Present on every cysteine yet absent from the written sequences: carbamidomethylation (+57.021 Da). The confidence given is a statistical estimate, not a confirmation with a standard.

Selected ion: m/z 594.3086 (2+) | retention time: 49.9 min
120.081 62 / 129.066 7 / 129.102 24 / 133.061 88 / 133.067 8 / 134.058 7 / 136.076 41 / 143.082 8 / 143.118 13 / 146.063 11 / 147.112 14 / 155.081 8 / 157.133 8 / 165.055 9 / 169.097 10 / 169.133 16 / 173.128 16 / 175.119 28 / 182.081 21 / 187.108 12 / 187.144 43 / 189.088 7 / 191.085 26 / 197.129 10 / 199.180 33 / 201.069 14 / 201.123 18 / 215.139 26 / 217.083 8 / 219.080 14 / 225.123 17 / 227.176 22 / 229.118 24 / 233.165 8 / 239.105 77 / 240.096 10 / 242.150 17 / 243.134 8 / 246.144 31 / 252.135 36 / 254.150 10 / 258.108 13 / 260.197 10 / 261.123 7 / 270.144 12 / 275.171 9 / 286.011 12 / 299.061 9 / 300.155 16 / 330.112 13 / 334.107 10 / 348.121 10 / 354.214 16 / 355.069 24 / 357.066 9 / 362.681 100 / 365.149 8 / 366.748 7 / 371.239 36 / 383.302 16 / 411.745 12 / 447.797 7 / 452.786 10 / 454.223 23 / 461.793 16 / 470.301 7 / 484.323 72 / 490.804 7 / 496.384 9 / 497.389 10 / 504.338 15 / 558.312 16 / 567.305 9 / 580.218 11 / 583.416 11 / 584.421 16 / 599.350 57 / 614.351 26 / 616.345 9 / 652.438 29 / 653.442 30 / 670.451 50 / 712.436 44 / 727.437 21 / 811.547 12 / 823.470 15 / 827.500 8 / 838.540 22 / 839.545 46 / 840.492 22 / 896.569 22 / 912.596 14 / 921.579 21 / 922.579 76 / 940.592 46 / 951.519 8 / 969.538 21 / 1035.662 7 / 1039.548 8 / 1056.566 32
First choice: MSEQLDLPVR (very high, 99%)
Molecular formula: C50H86N14O17S
Calculated mass: 1186.6016 Da
Mass error: +0.9 ppm
Share of listed intensity explained: 21%
Backbone bonds with an ion: 8 of 9
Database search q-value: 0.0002
From protein: Importin-7 (IPO7, O95373)
Protein's organism: Homo sapiens
Peptide ends: one end was not made by the enzyme
Order taken from the database: P8-V9
Fragment assignments: 175.119 = y1, 191.085 = a2, 201.069 = b2-H2O, 219.080 = b2, 330.112 = b3-H2O, 348.121 = b3, 354.214 = y3-NH3, 371.239 = y3, 411.745 = y7-H2O 2+, 484.323 = y4, 599.350 = y5, 712.436 = y6, 823.470 = y7-NH3, 840.492 = y7, 951.519 = y8-H2O, 969.538 = y8, 1039.548 = y9-NH3, 1056.566 = y9

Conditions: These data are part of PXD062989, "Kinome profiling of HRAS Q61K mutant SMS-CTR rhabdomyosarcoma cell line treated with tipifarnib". Organism(s): Homo sapiens. The sample: strain: SMS-CTR; material: rhabdomyosarcoma cell line; genotype: HRAS Q61K mutant; extract: multiplexed kinase inhibitor bead enrichment. Digestion: trypsin. Measured on Q Exactive HF (HCD).